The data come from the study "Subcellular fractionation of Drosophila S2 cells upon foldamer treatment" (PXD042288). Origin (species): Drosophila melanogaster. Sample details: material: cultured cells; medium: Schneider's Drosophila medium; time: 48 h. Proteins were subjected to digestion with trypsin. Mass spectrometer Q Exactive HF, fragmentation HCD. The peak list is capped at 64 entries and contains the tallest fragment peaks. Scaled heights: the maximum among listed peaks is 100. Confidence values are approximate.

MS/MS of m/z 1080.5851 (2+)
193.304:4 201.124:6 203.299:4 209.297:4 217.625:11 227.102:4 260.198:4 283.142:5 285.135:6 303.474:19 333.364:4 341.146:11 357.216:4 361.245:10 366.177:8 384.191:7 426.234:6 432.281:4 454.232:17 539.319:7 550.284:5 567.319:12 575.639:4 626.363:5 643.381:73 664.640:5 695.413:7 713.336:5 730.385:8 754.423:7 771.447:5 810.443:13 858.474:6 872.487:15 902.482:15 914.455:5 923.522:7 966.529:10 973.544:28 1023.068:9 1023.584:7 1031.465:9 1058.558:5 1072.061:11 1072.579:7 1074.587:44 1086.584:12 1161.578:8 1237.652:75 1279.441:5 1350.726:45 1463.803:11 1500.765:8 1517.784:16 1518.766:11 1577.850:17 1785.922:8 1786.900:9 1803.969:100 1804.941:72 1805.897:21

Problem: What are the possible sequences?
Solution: DLKPENLLYTTTQPNATLK 0.99

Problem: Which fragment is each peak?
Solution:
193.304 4 n/a
201.124 6 a2
203.299 4 n/a
209.297 4 n/a
217.625 11 n/a
227.102 4 internal PE
260.198 4 y2
283.142 5 internal PNA
285.135 6 n/a
303.474 19 n/a
333.364 4 n/a
341.146 11 internal PEN
357.216 4 b3
361.245 10 y3
366.177 8 n/a
384.191 7 internal PNAT
426.234 6 n/a
432.281 4 y4
454.232 17 internal PENL
539.319 7 n/a
550.284 5 n/a
567.319 12 internal PENLL
575.639 4 n/a
626.363 5 y6-NH3
643.381 73 y6
664.640 5 n/a
695.413 7 n/a
713.336 5 n/a
730.385 8 internal PENLLY
754.423 7 y7-NH3
771.447 5 y7
810.443 13 b7
858.474 6 n/a
872.487 15 y8
902.482 15 y16^2
914.455 5 n/a
923.522 7 b8
966.529 10 y17^2
973.544 28 y9
1023.068 9 y18^2
1023.584 7 n/a
1031.465 9 n/a
1058.558 5 n/a
1072.061 11 precursor-NH3^2
1072.579 7 n/a
1074.587 44 y10
1086.584 12 b9
1161.578 8 n/a
1237.652 75 y11
1279.441 5 n/a
1350.726 45 y12
1463.803 11 y13
1500.765 8 b13-NH3
1517.784 16 b13
1518.766 11 n/a
1577.850 17 y14
1785.922 8 y16-H2O
1786.900 9 y16-NH3
1803.969 100 y16
1804.941 72 n/a
1805.897 21 n/a

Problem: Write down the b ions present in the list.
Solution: b3, b7, b8, b9 and b13.